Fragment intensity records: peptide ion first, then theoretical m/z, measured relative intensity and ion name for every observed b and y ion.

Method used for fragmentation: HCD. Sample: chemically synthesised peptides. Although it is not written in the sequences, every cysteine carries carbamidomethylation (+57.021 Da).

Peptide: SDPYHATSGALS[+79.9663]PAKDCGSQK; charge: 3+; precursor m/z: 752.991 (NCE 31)
mz = 495.737, int = 1000, label = y9++
mz = 694.282, int = 641, label = y6+
mz = 579.255, int = 511, label = y5+
mz = 147.113, int = 489, label = y1+
mz = 829.366, int = 478, label = y16++
mz = 671.278, int = 435, label = b6+
mz = 600.241, int = 424, label = b5+
mz = 990.467, int = 424, label = y9+
mz = 822.377, int = 337, label = y7+
mz = 897.896, int = 326, label = y17++
mz = 987.417, int = 283, label = b10+
mz = 893.415, int = 261, label = y8+
mz = 300.119, int = 228, label = b3+
mz = 772.326, int = 152, label = b7+
mz = 793.848, int = 152, label = y15++
mz = 411.692, int = 141, label = y7++
mz = 463.182, int = 109, label = b4+
mz = 203.066, int = 98, label = b2+
mz = 275.171, int = 98, label = y2+

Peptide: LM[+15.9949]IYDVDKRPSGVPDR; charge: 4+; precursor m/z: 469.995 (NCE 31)
mz = 506.288, int = 1000, label = y9++
mz = 752.381, int = 960, label = y13++
mz = 670.849, int = 730, label = y12++
mz = 387.199, int = 720, label = y3+
mz = 563.802, int = 570, label = y10++
mz = 175.119, int = 450, label = y1+
mz = 261.127, int = 370, label = b2+
mz = 613.336, int = 340, label = y11++
mz = 539.618, int = 320, label = y14+++
mz = 501.923, int = 300, label = y13+++
mz = 194.103, int = 290, label = y3++
mz = 588.630, int = 270, label = y15+++
mz = 409.226, int = 180, label = y11+++
mz = 727.373, int = 120, label = y7+
mz = 442.241, int = 90, label = y8++
mz = 290.146, int = 80, label = y2+
mz = 374.211, int = 80, label = b3+
mz = 543.289, int = 70, label = y5+
mz = 652.301, int = 70, label = b5+
mz = 447.569, int = 60, label = y12+++
mz = 808.923, int = 50, label = y14++
mz = 376.204, int = 40, label = y10+++
mz = 568.287, int = 40, label = b15+++
mz = 537.274, int = 30, label = b4+
mz = 337.861, int = 20, label = y9+++
mz = 364.190, int = 20, label = y7++
mz = 630.321, int = 20, label = y6+
mz = 696.353, int = 20, label = b12++
mz = 575.800, int = 10, label = b9++
mz = 624.326, int = 10, label = b10++

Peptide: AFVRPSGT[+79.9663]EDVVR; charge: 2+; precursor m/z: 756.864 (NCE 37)
mz = 175.119, int = 1000, label = y1+
mz = 373.256, int = 880, label = y3+
mz = 474.282, int = 540, label = b4+
mz = 219.113, int = 410, label = b2+
mz = 274.187, int = 230, label = y2+
mz = 488.283, int = 200, label = y4+
mz = 617.325, int = 110, label = y5+

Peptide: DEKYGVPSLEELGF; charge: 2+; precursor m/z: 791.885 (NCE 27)
mz = 692.325, int = 1000, label = b6+
mz = 891.446, int = 870, label = y8+
mz = 223.108, int = 330, label = y2+
mz = 1247.579, int = 260, label = b11+
mz = 166.086, int = 200, label = y1+
mz = 336.192, int = 150, label = y3+
mz = 624.293, int = 140, label = b11++
mz = 559.772, int = 120, label = b10++
mz = 1118.536, int = 100, label = b10+
mz = 989.494, int = 90, label = b9+
mz = 536.235, int = 80, label = b4+
mz = 1360.663, int = 80, label = b12+
mz = 593.257, int = 70, label = b5+
mz = 373.172, int = 60, label = b3+
mz = 594.277, int = 50, label = y5+
mz = 709.346, int = 50, label = b13++
mz = 990.514, int = 50, label = y9+
mz = 245.077, int = 40, label = b2+
mz = 465.234, int = 40, label = y4+
mz = 680.835, int = 40, label = b12++
mz = 789.378, int = 40, label = b7+
mz = 876.410, int = 40, label = b8+
mz = 1210.599, int = 30, label = y11+
mz = 495.251, int = 20, label = b9++
mz = 707.361, int = 20, label = y6+
mz = 1047.536, int = 20, label = y10+
mz = 1417.685, int = 20, label = b13+
mz = 794.393, int = 10, label = y7+
mz = 1338.694, int = 10, label = y12+

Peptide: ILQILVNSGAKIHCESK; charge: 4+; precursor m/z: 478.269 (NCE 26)
mz = 615.798, int = 1000, label = y11++
mz = 665.333, int = 646, label = y12++
mz = 721.875, int = 583, label = y13++
mz = 558.777, int = 367, label = y10++
mz = 778.417, int = 329, label = y14++
mz = 227.175, int = 316, label = b2+
mz = 355.234, int = 266, label = b3+
mz = 515.261, int = 177, label = y9++
mz = 519.280, int = 177, label = y14+++
mz = 468.318, int = 165, label = b4+
mz = 481.586, int = 165, label = y13+++
mz = 561.966, int = 127, label = y15+++
mz = 599.661, int = 127, label = y16+++
mz = 581.402, int = 114, label = b5+
mz = 410.868, int = 89, label = y11+++
mz = 234.145, int = 76, label = y2+
mz = 443.891, int = 76, label = y12+++
mz = 660.277, int = 63, label = y5+
mz = 842.446, int = 63, label = y15++
mz = 523.218, int = 51, label = y4+
mz = 147.113, int = 38, label = y1+
mz = 773.361, int = 38, label = y6+
mz = 372.854, int = 25, label = y10+++
mz = 486.750, int = 25, label = y8++
mz = 680.471, int = 25, label = b6+
mz = 901.456, int = 13, label = y7+

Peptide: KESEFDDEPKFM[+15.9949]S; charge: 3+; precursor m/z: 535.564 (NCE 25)
mz = 625.301, int = 1000, label = y5+
mz = 851.342, int = 530, label = b7+
mz = 313.154, int = 380, label = y5++
mz = 676.804, int = 360, label = b11++
mz = 736.315, int = 310, label = b6+
mz = 621.288, int = 210, label = b5+
mz = 474.219, int = 200, label = b4+
mz = 750.322, int = 170, label = b12++
mz = 980.384, int = 160, label = b8+
mz = 106.050, int = 150, label = y1+
mz = 426.175, int = 120, label = b7++
mz = 603.270, int = 100, label = b10++
mz = 490.696, int = 80, label = b8++
mz = 368.661, int = 70, label = b6++
mz = 869.371, int = 70, label = y7+
mz = 400.154, int = 50, label = y3+
mz = 528.249, int = 50, label = y4+
mz = 754.344, int = 50, label = y6+
mz = 258.145, int = 40, label = b2+
mz = 253.085, int = 30, label = y2+
mz = 345.177, int = 30, label = b3+
mz = 984.398, int = 10, label = y8+
mz = 1205.532, int = 10, label = b10+

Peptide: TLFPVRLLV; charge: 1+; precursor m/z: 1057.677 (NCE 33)
mz = 714.430, int = 1000, label = b6+
mz = 215.139, int = 600, label = b2+
mz = 696.477, int = 570, label = y6+
mz = 940.598, int = 440, label = b8+
mz = 500.355, int = 290, label = y4+
mz = 362.207, int = 250, label = b3+
mz = 827.514, int = 250, label = b7+
mz = 459.260, int = 200, label = b4+
mz = 843.545, int = 190, label = y7+

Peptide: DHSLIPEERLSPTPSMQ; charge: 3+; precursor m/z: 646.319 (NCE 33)
mz = 147.076, int = 1000, label = y1+
mz = 253.093, int = 590, label = b2+
mz = 453.209, int = 390, label = b4+
mz = 566.293, int = 350, label = b5+
mz = 278.117, int = 270, label = y2+
mz = 340.125, int = 270, label = b3+
mz = 462.202, int = 180, label = y4+
mz = 738.378, int = 110, label = b13++
mz = 639.328, int = 70, label = b11++
mz = 830.420, int = 60, label = b15++
mz = 911.462, int = 40, label = y16++
mz = 1077.532, int = 40, label = b9+
mz = 365.149, int = 20, label = y3+
mz = 660.302, int = 10, label = y6+

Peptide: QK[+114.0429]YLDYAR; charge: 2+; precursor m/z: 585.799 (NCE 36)
mz = 800.394, int = 1000, label = y6+
mz = 409.219, int = 580, label = y3+
mz = 637.330, int = 470, label = y5+
mz = 524.246, int = 460, label = y4+
mz = 175.119, int = 230, label = y1+
mz = 246.156, int = 80, label = y2+
mz = 1042.532, int = 60, label = y7+
mz = 371.204, int = 20, label = b2+
mz = 534.267, int = 20, label = b3+
mz = 463.224, int = 10, label = b6++

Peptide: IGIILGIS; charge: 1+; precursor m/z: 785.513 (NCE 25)
mz = 567.386, int = 1000, label = b6+
mz = 397.281, int = 780, label = b4+
mz = 680.471, int = 520, label = b7+
mz = 284.197, int = 380, label = b3+
mz = 510.365, int = 350, label = b5+
mz = 389.239, int = 150, label = y4+
mz = 502.324, int = 80, label = y5+
mz = 219.134, int = 20, label = y2+
mz = 276.155, int = 20, label = y3+
mz = 171.113, int = 10, label = b2+

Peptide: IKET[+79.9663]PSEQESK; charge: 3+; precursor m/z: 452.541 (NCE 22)
mz = 621.766, int = 1000, label = y10++
mz = 620.289, int = 600, label = y5+
mz = 491.246, int = 410, label = y4+
mz = 402.690, int = 270, label = y7++
mz = 368.667, int = 210, label = b6++
mz = 234.145, int = 170, label = y2+
mz = 433.189, int = 130, label = b7++
mz = 707.321, int = 130, label = y6+
mz = 363.187, int = 110, label = y3+
mz = 804.373, int = 80, label = y7+
mz = 242.186, int = 70, label = b2+
mz = 552.243, int = 70, label = b4+
mz = 557.719, int = 70, label = y9++
mz = 147.113, int = 60, label = y1+
mz = 561.739, int = 50, label = b9++

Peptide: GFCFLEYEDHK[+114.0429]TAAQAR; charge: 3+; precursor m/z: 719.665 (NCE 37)
mz = 617.337, int = 1000, label = y6+
mz = 859.474, int = 810, label = y7+
mz = 996.533, int = 540, label = y8+
mz = 516.289, int = 480, label = y5+
mz = 498.770, int = 430, label = y8++
mz = 175.119, int = 390, label = y1+
mz = 1111.560, int = 360, label = y9+
mz = 702.337, int = 350, label = y11++
mz = 365.128, int = 320, label = b3+
mz = 823.400, int = 310, label = y13++
mz = 445.252, int = 250, label = y4+
mz = 205.097, int = 240, label = b2+
mz = 766.858, int = 240, label = y12++
mz = 1240.603, int = 220, label = y10+
mz = 556.284, int = 180, label = y9++
mz = 896.934, int = 140, label = y14++
mz = 246.156, int = 130, label = y2+
mz = 1403.666, int = 130, label = y11+
mz = 1532.709, int = 120, label = y12+
mz = 374.215, int = 110, label = y3+
mz = 620.805, int = 110, label = y10++

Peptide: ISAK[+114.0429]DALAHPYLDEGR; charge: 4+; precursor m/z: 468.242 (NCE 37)
mz = 849.410, int = 1000, label = y7+
mz = 361.183, int = 410, label = y3+
mz = 589.294, int = 250, label = y5+
mz = 232.140, int = 230, label = y2+
mz = 752.357, int = 220, label = y6+
mz = 476.210, int = 210, label = y4+
mz = 425.209, int = 190, label = y7++
mz = 678.831, int = 140, label = y12++
mz = 493.738, int = 100, label = y8++
mz = 986.469, int = 100, label = y8+
mz = 175.119, int = 90, label = y1+
mz = 201.123, int = 90, label = b2+
mz = 621.317, int = 80, label = y11++
mz = 1057.506, int = 60, label = y9+
mz = 529.257, int = 40, label = y9++
mz = 585.799, int = 40, label = y10++
mz = 586.292, int = 40, label = y15+++
mz = 315.166, int = 20, label = b5++
mz = 514.298, int = 20, label = b4+
mz = 700.362, int = 20, label = b6+
mz = 629.325, int = 10, label = b5+
mz = 1170.590, int = 10, label = y10+